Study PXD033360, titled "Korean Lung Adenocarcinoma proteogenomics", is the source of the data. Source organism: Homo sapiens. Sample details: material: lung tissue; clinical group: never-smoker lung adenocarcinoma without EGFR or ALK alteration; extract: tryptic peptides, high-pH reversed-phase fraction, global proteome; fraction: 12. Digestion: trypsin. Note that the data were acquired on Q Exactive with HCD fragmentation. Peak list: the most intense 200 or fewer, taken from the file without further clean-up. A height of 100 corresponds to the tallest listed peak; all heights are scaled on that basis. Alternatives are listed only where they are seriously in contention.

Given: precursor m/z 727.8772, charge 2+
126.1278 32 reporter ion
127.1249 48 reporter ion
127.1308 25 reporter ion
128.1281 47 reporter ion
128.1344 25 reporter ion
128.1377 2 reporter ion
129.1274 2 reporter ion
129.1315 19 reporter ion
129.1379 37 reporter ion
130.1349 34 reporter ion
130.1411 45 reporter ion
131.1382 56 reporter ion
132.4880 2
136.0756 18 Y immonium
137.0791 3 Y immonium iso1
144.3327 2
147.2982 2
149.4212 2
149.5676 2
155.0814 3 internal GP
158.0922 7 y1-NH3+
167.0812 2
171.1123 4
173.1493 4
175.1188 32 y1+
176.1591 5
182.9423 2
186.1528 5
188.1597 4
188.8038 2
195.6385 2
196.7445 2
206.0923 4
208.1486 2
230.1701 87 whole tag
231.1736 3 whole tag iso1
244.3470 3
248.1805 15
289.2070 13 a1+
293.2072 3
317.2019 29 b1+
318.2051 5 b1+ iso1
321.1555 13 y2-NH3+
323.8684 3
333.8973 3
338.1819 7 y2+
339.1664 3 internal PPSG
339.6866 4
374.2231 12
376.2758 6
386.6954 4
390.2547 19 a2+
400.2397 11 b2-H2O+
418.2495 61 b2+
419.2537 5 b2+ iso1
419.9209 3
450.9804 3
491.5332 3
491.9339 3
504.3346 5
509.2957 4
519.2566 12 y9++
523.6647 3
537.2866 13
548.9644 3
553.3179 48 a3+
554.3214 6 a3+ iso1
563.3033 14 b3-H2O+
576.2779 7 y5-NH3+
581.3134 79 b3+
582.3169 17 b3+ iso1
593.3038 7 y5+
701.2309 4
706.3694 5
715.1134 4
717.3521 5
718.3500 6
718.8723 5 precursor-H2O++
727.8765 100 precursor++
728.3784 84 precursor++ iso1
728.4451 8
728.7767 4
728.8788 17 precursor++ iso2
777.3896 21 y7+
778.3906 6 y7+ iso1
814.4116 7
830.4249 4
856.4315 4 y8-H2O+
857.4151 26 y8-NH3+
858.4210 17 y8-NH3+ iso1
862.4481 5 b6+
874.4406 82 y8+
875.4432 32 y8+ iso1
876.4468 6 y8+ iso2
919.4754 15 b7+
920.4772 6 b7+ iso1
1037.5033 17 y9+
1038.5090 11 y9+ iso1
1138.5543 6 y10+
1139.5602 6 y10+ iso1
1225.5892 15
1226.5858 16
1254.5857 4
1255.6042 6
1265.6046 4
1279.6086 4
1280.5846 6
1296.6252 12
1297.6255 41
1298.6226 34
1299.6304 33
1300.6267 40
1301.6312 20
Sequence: [+229.1629]-STYPPSGPTYR
Conf.: secure, 99%
Alternative assignments: none in contention
Chemical formula: C63[13C]4H100N15[15N]O20
Calculated monoisotopic mass: 1453.7404 Da
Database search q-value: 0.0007
Source protein: Acid ceramidase (ASAH1, Q13510)
Location: 34-44
Measured neutral mass: 1453.740 Da